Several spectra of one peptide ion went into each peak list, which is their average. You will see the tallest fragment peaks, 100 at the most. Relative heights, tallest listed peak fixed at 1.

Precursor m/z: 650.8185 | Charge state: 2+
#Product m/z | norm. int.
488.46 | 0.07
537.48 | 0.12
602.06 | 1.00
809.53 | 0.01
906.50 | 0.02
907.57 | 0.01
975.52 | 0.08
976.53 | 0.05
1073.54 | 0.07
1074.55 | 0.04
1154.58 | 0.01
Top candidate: KVPS[Phospho]NSSFNIK [65%]; or KVPSNSS[Phospho]FNIK [15%]; or KVPSNS[Phospho]SFNIK [15%]
The fragments leave the site open.
Assigned peaks for the first candidate: 602.06 precursor-H3PO4 2+, 537.48 y9 2+, 975.52 y9-H3PO4, 1073.54 y9, 488.46 y9-H3PO4 2+, 809.53 y7

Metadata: In terms of species, the sample is from Plasmodium falciparum. Precursor fragmentation: CID. Fragments were measured at unit resolution, so match them within 0.5 m/z.